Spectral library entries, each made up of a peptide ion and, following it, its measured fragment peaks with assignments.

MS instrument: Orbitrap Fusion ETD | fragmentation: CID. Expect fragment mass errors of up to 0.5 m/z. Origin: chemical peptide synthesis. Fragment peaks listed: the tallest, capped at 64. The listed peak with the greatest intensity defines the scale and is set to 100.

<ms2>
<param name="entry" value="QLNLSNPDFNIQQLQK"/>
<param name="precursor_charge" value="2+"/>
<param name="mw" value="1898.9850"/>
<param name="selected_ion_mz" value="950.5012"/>
<x>339.2 388.3 424.3 452.2 468.2 469.2 516.3 539.2 599.3 609.2 627.3 635.3 644.3 645.3 651.3 652.3 653.2 670.4 680.4 732.3 750.2 757.5 794.3 801.3 802.3 804.4 815.6 819.3 820.4 830.1 864.4 871.5 872.4 886.5 887.5 894.5 906.5 907.5 914.2 915.1 918.6 919.5 922.3 923.2 924.1 925.1 928.2 932.5 933.5 934.4 941.7 942.4 1018.5 1019.5 1230.6 1231.6 1232.6 1239.5 1240.6 1256.6 1344.6 1345.6 1431.6 1432.7</x>
<rel>15 8 8 13 7 6 9 8 7 5 7 9 15 6 7 14 12 14 7 12 6 7 6 17 6 6 8 19 7 12 6 16 6 29 11 7 7 6 13 12 12 7 14 34 5 7 6 43 43 6 81 17 12 8 100 67 9 13 10 7 22 17 16 15</rel>
<ion>"b3-NH3" "y3" "" "b4-NH3" "" "b4" "y4" "b5-NH3" "" "" "y5-NH3" "" "y5" "y5 M+1" "" "b6-H2O" "" "b6" "" "" "b7-NH3" "y6" "" "" "" "" "" "" "" "y14^2" "b8-H2O" "y7" "y7 M+1" "y15^2" "" "" "" "" "" "" "" "" "" "" "" "" "" "" "" "" "precursor-H2O^2" "precursor-NH3^2" "y8" "y8 M+1" "y10" "y10 M+1" "" "b11-NH3" "b11-NH3 M+1" "b11" "y11" "y11 M+1" "y12" "y12 M+1"</ion>
</ms2>
Reliability: high

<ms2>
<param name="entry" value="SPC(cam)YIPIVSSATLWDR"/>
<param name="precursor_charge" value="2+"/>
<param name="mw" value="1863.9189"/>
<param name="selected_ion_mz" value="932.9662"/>
<x>417.2 421.2 437.2 473.2 476.2 480.2 508.1 534.3 586.3 589.3 593.2 603.2 621.3 622.2 670.3 671.3 672.3 673.3 690.4 761.4 783.4 784.4 785.3 786.4 795.7 796.5 797.6 831.4 840.7 848.4 868.5 876.3 877.4 882.4 883.5 884.4 889.6 895.7 900.6 904.7 905.4 910.5 914.5 915.4 923.7 954.4 955.5 1017.5 1034.5 1080.5 1081.5 1147.5 1193.6 1194.6 1226.6 1244.6 1245.6 1246.6 1303.6 1304.6 1357.6 1358.6 1389.6 1520.7</x>
<rel>2 2 2 2 2 2 7 2 2 2 7 4 22 3 3 3 2 1 3 2 4 4 4 2 2 2 5 2 2 3 2 2 1 2 2 2 2 2 2 7 2 2 5 4 5 1 1 1 5 3 2 2 2 2 2 100 21 2 2 3 8 2 2 3</rel>
<ion>"" "" "" "" "y3" "a4" "b4" "" "" "y4" "a5" "b5-H2O" "b5" "b5 M+1" "" "" "" "" "" "y6" "" "" "" "" "" "" "" "" "" "y7" "" "" "" "" "" "" "y15^2" "" "" "" "" "" "" "" "" "" "" "" "y9" "" "" "" "" "" "" "y11" "y11 M+1" "" "" "" "y12" "y12 M+1" "b13" "y13"</ion>
</ms2>
Reliability: high

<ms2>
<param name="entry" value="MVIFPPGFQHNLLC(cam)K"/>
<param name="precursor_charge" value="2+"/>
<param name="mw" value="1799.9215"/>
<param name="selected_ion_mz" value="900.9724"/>
<x>307.1 344.2 463.2 491.3 607.4 646.6 647.4 655.9 657.2 697.5 711.3 720.5 721.4 729.5 735.3 753.4 754.3 765.4 766.3 770.5 784.3 785.8 786.4 828.0 835.6 836.5 838.4 844.5 845.5 847.5 854.6 855.5 856.4 857.5 861.1 863.7 864.5 868.6 869.8 872.6 873.4 877.6 878.6 879.6 882.5 883.5 891.6 892.5 1004.5 1029.4 1030.4 1110.5 1116.5 1154.5 1157.5 1213.5 1214.5 1292.6 1293.6 1310.6 1311.6 1381.6 1457.6 1494.8</x>
<rel>2 6 5 4 5 3 6 100 2 2 3 3 2 30 2 2 2 9 3 3 3 9 3 3 2 4 2 6 2 8 2 3 3 3 2 4 2 6 2 18 6 2 4 2 9 7 11 4 4 3 2 2 3 2 2 17 5 2 2 78 20 3 6 4</rel>
<ion>"y2" "b3" "a4" "b4" "y10^2" "" "y5" "y11^2" "" "" "" "" "" "y12^2" "" "" "" "" "" "" "y6" "y13^2" "" "" "y14^2" "" "" "" "" "" "" "" "" "" "" "" "" "" "" "" "" "" "" "" "" "" "precursor-H2O^2" "" "" "" "" "" "y9" "b10" "" "y10" "y10 M+1" "y11-H2O" "" "y11" "y11 M+1" "b12" "y12" "b13"</ion>
</ms2>
Reliability: high

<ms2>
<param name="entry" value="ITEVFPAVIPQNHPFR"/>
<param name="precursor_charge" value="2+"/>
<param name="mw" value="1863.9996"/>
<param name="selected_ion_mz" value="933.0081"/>
<x>330.2 344.2 415.3 416.1 419.2 443.2 459.3 477.2 499.3 517.2 544.9 562.2 572.3 590.3 638.4 656.3 703.2 710.3 711.8 712.4 726.5 744.4 760.5 761.5 785.4 802.4 816.7 823.4 825.7 839.3 857.4 858.5 867.7 868.4 869.5 871.4 876.4 878.5 886.5 892.6 893.4 895.4 896.4 897.4 900.7 901.7 904.5 910.6 914.4 915.4 923.8 924.7 952.5 970.5 1008.5 1009.5 1107.6 1178.6 1247.6 1248.7 1275.6 1276.6 1422.7 1446.8</x>
<rel>3 3 3 8 5 4 3 4 3 3 4 4 7 7 18 3 4 3 13 6 3 3 4 6 4 3 4 4 9 8 12 3 4 28 10 3 6 3 4 3 3 84 17 3 7 4 22 5 20 12 17 5 7 10 31 8 8 4 6 3 100 25 14 5</rel>
<ion>"" "b3" "a4" "" "y3" "b4" "" "" "" "" "" "a5" "b5-H2O" "b5" "y11^2" "" "" "" "y12^2" "" "" "" "" "y13^2" "" "" "" "" "" "b8-H2O" "b8" "b8 M+1" "" "" "" "" "y15^2" "y7-NH3" "" "" "" "y7" "y7 M+1" "" "" "" "" "" "" "" "precursor-H2O^2" "" "b9-H2O" "b9" "y8" "y8 M+1" "y9" "" "" "" "y11" "y11 M+1" "y12" "b13"</ion>
</ms2>
Reliability: high

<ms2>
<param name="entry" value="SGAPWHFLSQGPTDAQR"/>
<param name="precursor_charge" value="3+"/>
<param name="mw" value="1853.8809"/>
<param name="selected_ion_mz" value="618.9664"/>
<x>344.2 363.8 372.8 374.0 412.2 427.8 434.9 436.6 440.1 448.8 480.3 489.3 492.2 498.3 528.2 531.5 538.5 540.8 541.6 544.3 547.4 555.2 556.4 562.4 566.5 569.3 570.6 571.3 575.6 576.3 580.8 582.0 584.7 585.4 590.5 591.3 594.4 596.6 600.2 601.3 603.9 606.4 607.1 607.9 609.2 609.8 610.4 612.6 664.4 687.3 688.4 715.5 744.3 745.3 779.7 780.5 811.6 820.6 821.6 823.5 896.4 983.5 1111.4 1168.6</x>
<rel>47 16 20 13 12 15 13 20 16 13 48 22 12 14 13 31 11 12 28 16 100 20 43 16 13 11 22 14 35 20 46 13 67 25 67 24 15 11 90 63 14 12 38 18 19 43 33 18 13 82 14 12 63 19 15 21 23 92 49 11 32 16 15 25</rel>
<ion>"y6^2" "" "y7^2" "y3" "" "" "" "y8^2" "" "b8^2" "y9^2" "y4" "b9^2" "" "" "" "" "" "" "" "y14^3 or b10-H2O^2" "" "b10^2" "" "" "" "" "" "" "" "" "" "b11^2" "" "y5" "" "" "" "" "" "" "" "" "" "" "" "y11^2" "" "" "y6" "y6 M+1" "" "y7" "y7 M+1" "" "" "" "y14^2" "" "" "b8" "b9" "b10" "b11"</ion>
</ms2>
Reliability: high